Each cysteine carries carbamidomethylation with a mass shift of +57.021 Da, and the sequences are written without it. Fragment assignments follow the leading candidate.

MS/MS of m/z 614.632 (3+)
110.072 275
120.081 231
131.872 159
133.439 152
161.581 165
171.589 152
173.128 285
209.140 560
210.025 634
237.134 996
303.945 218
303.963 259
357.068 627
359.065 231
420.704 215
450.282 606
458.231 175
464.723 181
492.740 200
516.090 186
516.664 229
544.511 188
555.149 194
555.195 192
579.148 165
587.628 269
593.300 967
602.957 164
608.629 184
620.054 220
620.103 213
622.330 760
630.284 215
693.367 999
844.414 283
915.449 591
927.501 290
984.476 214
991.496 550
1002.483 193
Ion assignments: 693.367 -> y6 | 593.300 -> precursor-CH4SO^3 | 622.330 -> y5 | 450.282 -> y3 | 915.449 -> b9 | 173.128 -> a2 | 844.414 -> b8 | 120.081 -> immonium F | 630.284 -> y12^2 | 420.704 -> y7^2 | 984.476 -> b10-H2O | 492.740 -> b10-H2O^2 | 1002.483 -> b10 | 608.629 -> precursor-H2O^3 | 458.231 -> b9^2
Best candidate: SLERPSSSASM(ox)AGDFRK
Estimated confidence: 90%
Runners-up: none
Chemical formula: C75H124N24O28S; Calculated mass: 1840.8738 Da; Share of listed intensity explained: 45%; Backbone bonds with an ion: 7 of 16; Protein: Sorbin and SH3 domain-containing protein 2 (Sorbs2, Q3UTJ2); Species: Mus musculus; Observed mass: 1840.874 Da; Residues whose order the peaks leave open: S1-P5, G13-D14, F15-K17

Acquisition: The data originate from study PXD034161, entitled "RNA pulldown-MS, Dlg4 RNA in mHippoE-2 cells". The sample comes from Mus musculus. Enzyme used for proteolysis: trypsin. Measurements were performed with Q Exactive HF as the instrument.